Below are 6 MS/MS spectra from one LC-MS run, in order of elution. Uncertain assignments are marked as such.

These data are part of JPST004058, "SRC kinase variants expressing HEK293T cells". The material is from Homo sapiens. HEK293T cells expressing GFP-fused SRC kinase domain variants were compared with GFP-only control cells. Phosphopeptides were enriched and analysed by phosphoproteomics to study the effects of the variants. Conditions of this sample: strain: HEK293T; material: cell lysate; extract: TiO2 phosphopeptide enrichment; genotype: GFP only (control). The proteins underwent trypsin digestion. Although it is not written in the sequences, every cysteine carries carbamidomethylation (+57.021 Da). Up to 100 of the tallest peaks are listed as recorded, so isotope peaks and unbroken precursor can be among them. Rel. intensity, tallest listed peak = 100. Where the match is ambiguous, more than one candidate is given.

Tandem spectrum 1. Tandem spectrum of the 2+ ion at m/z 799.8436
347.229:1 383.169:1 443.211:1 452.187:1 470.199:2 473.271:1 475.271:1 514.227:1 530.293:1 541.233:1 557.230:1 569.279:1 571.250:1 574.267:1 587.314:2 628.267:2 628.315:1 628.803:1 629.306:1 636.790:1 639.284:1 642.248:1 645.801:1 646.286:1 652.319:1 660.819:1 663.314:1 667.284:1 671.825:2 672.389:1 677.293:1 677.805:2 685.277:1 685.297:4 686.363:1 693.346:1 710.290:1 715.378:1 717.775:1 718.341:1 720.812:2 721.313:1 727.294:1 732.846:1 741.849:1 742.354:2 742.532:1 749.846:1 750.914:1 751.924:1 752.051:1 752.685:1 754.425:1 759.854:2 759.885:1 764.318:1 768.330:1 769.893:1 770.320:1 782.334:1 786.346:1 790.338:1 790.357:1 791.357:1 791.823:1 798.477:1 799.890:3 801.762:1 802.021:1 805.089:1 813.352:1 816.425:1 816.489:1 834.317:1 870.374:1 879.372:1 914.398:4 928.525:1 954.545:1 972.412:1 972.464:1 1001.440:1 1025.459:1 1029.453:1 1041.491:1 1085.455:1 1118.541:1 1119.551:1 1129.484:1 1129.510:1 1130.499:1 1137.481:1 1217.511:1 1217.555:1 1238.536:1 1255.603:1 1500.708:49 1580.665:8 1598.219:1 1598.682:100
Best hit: ASSHSSQTQGGGS(ph)VTK, likely; else ASSHSSQTQGGGSVT(ph)K, long shot
The peaks do not settle the modification site.
Peak annotations, taking the likeliest candidate:
347.229 y3
383.169 b4
452.187 b5-H2O
470.199 b5
473.271 y5-H3PO4
514.227 y4
530.293 y6-H3PO4
557.230 b6
571.250 y5
587.314 y7-H3PO4
628.267 y6
628.315 y13-H3PO4++
667.284 b7-H2O
671.825 y14-H3PO4++
677.293 y13++
677.805 b15-H3PO4++
685.297 b7
715.378 y8-H3PO4
717.775 b15-H2O++
720.812 y14++
721.313 y14++ isotope
764.318 y15++
768.330 b8-H2O
786.346 b8
813.352 y8
816.425 y9-H3PO4
914.398 b9
1085.455 b12
1118.541 y12-H3PO4
1119.551 y12-H3PO4 isotope
1129.484 y11
1255.603 y13-H3PO4
1598.682 p

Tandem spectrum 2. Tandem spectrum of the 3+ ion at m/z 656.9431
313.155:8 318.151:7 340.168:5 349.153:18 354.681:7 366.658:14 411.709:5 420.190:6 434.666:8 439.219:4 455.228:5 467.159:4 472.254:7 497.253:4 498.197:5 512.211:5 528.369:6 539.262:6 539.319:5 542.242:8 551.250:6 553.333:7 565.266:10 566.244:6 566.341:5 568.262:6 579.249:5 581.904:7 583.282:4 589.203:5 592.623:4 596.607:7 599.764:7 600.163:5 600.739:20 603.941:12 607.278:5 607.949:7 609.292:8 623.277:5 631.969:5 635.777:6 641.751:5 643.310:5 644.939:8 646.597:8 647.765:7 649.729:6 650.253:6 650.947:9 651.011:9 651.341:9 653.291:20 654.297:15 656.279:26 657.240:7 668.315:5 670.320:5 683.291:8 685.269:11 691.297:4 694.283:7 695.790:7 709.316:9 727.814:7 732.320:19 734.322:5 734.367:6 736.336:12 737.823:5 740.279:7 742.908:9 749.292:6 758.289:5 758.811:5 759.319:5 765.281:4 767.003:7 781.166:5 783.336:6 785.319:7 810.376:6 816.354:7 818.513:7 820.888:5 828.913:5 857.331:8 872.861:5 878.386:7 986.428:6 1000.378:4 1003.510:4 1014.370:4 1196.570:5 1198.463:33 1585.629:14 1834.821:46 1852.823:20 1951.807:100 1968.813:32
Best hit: QPASAQSTPSTT(ph)PHSS(ph)PK, toss-up; else QPASAQSTPSTT(ph)PHS(ph)SPK, long shot; else QPASAQSTPST(ph)TPHSS(ph)PK, long shot
The peaks do not settle the modification site.
Peak annotations, taking the likeliest candidate:
366.658 y6++
455.228 b5
498.197 y4
565.266 b6-H2O
581.904 y16+++
583.282 b6
641.751 y11-NH3++
650.253 y11++
650.947 p-H2O+++
653.291 b7-NH3
654.297 b7-NH3 isotope
670.320 b7
685.269 y12-NH3++
727.814 b14-NH3++
732.320 y6
749.292 y13-NH3++
1014.370 y8
1198.463 y10
1585.629 y14
1968.813 p

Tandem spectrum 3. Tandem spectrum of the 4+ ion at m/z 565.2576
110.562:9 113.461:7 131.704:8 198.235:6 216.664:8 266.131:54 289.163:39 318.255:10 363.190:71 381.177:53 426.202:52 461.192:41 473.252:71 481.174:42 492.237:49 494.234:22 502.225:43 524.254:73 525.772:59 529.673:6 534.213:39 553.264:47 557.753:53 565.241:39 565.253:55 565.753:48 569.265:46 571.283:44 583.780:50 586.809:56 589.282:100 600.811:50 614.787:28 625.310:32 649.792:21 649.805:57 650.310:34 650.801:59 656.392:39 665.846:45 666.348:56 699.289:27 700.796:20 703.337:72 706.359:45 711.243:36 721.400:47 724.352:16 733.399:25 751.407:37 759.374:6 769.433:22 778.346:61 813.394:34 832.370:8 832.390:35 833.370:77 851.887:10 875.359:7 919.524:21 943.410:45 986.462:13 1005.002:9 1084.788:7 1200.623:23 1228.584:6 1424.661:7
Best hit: RSS(ph)LPLDHGSPAQENPESEK, toss-up; else RS(ph)SLPLDHGSPAQENPESEK, long shot; else RSSLPLDHGS(ph)PAQENPESEK, long shot
The peaks do not settle the modification site.
Peak annotations, taking the likeliest candidate:
363.190 y3
426.202 internal-PAQE
473.252 b9-H3PO4++
492.237 y4
571.283 y5-H2O
589.282 y5
600.811 b12-H3PO4++
649.792 b12++
703.337 y6
751.407 b7-H3PO4
778.346 b14++
832.370 y7
943.410 y8-NH3
986.462 b8
1200.623 b12-H3PO4

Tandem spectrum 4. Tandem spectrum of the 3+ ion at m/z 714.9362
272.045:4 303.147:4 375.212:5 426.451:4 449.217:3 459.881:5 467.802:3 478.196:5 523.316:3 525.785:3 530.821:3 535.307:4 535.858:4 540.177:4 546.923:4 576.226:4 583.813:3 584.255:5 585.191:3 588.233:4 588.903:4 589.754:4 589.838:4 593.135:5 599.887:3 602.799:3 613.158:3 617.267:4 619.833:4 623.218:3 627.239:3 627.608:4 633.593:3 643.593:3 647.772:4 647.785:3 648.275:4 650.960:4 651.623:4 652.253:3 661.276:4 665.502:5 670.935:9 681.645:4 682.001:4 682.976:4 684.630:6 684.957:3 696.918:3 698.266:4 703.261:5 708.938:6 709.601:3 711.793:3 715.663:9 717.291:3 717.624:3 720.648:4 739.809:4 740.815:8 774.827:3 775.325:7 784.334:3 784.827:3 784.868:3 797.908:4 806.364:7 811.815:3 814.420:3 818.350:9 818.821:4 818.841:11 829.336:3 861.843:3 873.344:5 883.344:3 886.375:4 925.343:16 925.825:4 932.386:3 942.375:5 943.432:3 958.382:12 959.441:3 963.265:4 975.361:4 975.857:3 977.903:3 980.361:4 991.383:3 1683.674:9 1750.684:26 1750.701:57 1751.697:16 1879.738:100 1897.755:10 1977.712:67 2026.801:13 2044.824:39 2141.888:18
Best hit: YREVRDEDDDWS(ph)SDEF, likely; else YREVRDEDDDWSS(ph)DEF, long shot
The peaks do not settle the modification site.
Peak annotations, taking the likeliest candidate:
303.147 b2-NH3
449.217 b3
589.754 b9++
708.938 p-H2O+++
774.827 b12-H3PO4++
818.350 b13-H3PO4++
980.361 b15-H2O++
1750.701 b14-H3PO4
1751.697 b14-H3PO4 isotope
1879.738 b15-H3PO4
1977.712 b15

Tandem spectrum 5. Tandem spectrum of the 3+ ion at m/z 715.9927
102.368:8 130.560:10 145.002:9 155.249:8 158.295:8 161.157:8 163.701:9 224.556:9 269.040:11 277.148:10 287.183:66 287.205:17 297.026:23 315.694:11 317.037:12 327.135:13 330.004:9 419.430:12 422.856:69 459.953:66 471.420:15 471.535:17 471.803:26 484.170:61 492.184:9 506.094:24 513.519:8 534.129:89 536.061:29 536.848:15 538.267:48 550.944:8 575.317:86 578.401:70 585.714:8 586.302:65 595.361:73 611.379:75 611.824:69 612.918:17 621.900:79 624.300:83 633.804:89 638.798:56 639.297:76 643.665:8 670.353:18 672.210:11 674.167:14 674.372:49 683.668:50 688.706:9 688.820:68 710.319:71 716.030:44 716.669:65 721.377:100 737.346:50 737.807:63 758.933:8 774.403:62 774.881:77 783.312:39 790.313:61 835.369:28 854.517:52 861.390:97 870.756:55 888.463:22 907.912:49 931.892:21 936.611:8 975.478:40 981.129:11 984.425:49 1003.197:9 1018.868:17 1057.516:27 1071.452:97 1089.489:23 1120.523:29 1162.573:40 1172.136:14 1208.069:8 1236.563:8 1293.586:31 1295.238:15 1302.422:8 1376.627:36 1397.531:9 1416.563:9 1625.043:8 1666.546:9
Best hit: S(ph)KATPGAPALTSMT(ph)PTAVER, toss-up; else SKAT(ph)PGAPALTSMT(ph)PTAVER, long shot; else S(ph)KATPGAPALTS(ph)MTPTAVER, long shot
The peaks do not settle the modification site.
Peak annotations, taking the likeliest candidate:
538.267 b11++
575.317 y5
638.798 b13-NH3++
639.297 b13-NH3++ isotope
688.820 b14-H3PO4++
710.319 p-NH3+++
737.346 b15-H3PO4++
737.807 b14++
835.369 y7-H2O
861.390 b9
984.425 y8
1057.516 b11-H2O
1071.452 y9
1162.573 b12
1293.586 b13
1376.627 b14-H3PO4

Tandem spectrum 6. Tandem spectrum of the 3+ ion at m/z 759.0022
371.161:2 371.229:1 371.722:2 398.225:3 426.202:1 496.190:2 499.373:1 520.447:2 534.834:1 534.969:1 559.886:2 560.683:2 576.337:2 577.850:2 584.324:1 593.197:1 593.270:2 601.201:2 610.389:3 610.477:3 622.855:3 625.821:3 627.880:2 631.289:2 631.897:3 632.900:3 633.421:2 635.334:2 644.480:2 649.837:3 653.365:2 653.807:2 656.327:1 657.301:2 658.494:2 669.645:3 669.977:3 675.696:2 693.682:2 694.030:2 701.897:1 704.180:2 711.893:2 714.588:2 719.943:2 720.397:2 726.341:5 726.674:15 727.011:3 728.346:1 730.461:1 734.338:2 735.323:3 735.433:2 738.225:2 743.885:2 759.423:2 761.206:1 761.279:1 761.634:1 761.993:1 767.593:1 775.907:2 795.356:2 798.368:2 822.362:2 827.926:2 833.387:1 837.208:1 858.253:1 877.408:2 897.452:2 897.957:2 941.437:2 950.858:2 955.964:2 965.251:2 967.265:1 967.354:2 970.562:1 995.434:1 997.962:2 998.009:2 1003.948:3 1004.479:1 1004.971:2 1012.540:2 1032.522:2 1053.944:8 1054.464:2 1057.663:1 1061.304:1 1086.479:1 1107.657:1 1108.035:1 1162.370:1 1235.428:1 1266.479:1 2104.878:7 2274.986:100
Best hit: AVDS(ph)SS(ph)EEIEVEVPVVDRR, long shot; else AVDS(ph)S(ph)SEEIEVEVPVVDRR, long shot; else AVDSS(ph)S(ph)EEIEVEVPVVDRR, long shot
The peaks do not settle the modification site.
Peak annotations, taking the likeliest candidate:
371.229 y6++
711.893 y12-NH3++
720.397 y12++
726.341 p-H3PO4+++
735.323 y18+++
738.225 b7-H3PO4
775.907 y13-H2O++
965.251 b8
995.434 y16++
1003.948 y17-H3PO4++
2104.878 y17
2274.986 p